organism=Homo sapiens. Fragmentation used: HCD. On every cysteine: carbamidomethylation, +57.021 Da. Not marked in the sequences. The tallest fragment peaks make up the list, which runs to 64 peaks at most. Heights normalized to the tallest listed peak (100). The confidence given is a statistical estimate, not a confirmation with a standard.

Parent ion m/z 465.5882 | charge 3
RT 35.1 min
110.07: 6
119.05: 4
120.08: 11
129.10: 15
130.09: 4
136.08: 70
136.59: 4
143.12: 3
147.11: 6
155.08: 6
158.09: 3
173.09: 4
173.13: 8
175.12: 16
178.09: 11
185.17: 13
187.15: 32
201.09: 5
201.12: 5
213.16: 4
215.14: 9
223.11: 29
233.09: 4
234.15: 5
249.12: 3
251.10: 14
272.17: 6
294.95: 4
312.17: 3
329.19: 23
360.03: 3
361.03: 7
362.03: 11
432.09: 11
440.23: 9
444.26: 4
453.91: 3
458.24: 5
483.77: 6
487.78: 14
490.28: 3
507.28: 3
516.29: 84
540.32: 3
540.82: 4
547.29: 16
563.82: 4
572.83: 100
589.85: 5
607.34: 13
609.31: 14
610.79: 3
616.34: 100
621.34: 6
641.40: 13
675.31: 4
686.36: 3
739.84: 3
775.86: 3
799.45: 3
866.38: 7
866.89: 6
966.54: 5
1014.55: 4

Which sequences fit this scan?
YSLGSALRPSTSR
P(correct): 99%
Other contenders: none close

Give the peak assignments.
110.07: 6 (unknown)
119.05: 4 (unknown)
120.08: 11 (unknown)
129.10: 15 (unknown)
130.09: 4 (unknown)
136.08: 70 (Imm-Y)
136.59: 4 (unknown)
143.12: 3 (unknown)
147.11: 6 (unknown)
155.08: 6 (unknown)
158.09: 3 (y1-17)
173.09: 4 (unknown)
173.13: 8 (internal-SL-28)
175.12: 16 (y1)
178.09: 11 (unknown)
185.17: 13 (unknown)
187.15: 32 (unknown)
201.09: 5 (unknown)
201.12: 5 (internal-SL)
213.16: 4 (unknown)
215.14: 9 (unknown)
223.11: 29 (a2)
233.09: 4 (b2-18)
234.15: 5 (unknown)
249.12: 3 (unknown)
251.10: 14 (b2)
272.17: 6 (unknown)
294.95: 4 (unknown)
312.17: 3 (unknown)
329.19: 23 (unknown)
360.03: 3 (unknown)
361.03: 7 (unknown)
362.03: 11 (unknown)
432.09: 11 (unknown)
440.23: 9 (unknown)
444.26: 4 (y8^2+)
453.91: 3 (unknown)
458.24: 5 (unknown)
483.77: 6 (unknown)
487.78: 14 (y9^2+)
490.28: 3 (unknown)
507.28: 3 (y10-18^2+)
516.29: 84 (y10^2+)
540.32: 3 (unknown)
540.82: 4 (unknown)
547.29: 16 (y5)
563.82: 4 (y11-18^2+)
572.83: 100 (y11^2+)
589.85: 5 (unknown)
607.34: 13 (y12-18^2+)
609.31: 14 (unknown)
610.79: 3 (unknown)
616.34: 100 (y12^2+)
621.34: 6 (unknown)
641.40: 13 (unknown)
675.31: 4 (unknown)
686.36: 3 (y6-17)
739.84: 3 (unknown)
775.86: 3 (unknown)
799.45: 3 (y7-17)
866.38: 7 (unknown)
866.89: 6 (unknown)
966.54: 5 (unknown)
1014.55: 4 (b10-18)